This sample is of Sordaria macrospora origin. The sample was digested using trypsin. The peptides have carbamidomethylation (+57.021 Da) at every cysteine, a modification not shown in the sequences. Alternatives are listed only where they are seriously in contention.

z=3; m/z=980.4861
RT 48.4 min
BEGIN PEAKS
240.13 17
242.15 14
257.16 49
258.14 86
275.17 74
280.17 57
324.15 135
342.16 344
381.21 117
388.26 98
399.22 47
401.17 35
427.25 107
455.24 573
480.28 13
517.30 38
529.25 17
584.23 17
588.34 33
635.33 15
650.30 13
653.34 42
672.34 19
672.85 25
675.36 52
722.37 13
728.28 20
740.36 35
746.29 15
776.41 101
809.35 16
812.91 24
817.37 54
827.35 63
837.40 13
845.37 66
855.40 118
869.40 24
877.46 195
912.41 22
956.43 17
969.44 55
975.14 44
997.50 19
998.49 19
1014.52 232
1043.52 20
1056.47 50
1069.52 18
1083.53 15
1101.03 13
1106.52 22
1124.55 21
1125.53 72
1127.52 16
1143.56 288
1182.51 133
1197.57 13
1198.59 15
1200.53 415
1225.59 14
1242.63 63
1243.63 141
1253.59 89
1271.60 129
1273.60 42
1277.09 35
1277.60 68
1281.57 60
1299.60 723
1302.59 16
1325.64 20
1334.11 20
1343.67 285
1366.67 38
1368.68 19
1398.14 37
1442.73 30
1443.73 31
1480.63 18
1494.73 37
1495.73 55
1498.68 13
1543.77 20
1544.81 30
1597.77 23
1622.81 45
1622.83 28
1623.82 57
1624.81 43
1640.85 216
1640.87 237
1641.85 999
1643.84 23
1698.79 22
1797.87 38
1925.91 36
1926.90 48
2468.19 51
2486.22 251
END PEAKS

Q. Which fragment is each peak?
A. 242.15 internal LQ, 257.16 y2-H2O, 258.14 y2-NH3, 275.17 y2, 324.15 b3-H2O, 342.16 b3, 388.26 y3, 399.22 internal LPTS, 401.17 internal PTSD, 427.25 a4, 455.24 b4, 517.30 y4, 588.34 y5, 635.33 b6-H2O, 650.30 b14²⁺, 653.34 b6, 672.34 y12²⁺, 675.36 y6, 722.37 b7-H2O, 740.36 b16-H2O²⁺, 776.41 y7, 837.40 b8-H2O, 855.40 b8, 877.46 y8, 912.41 b9, 969.44 b10, 997.50 y9-NH3, 1014.52 y9, 1056.47 b11, 1143.56 y10, 1182.51 b13-H2O, 1200.53 b13, 1225.59 y11-NH3, 1242.63 y11, 1271.60 a14, 1281.57 b14-H2O, 1299.60 b14, 1343.67 y12, 1442.73 y13, 1443.73 y13 isotope, 1622.83 y15-H2O, 1623.82 y15-NH3, 1640.85 y15, 1925.91 b20, 1926.90 b20 isotope, 2468.19 y25-NH3

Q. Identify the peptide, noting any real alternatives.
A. HGFLPTSDGGSSGVPTVTVEHTTSAELQK
Match confidence: 0.99
Close rivals: none

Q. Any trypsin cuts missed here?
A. Missed cleavages: none.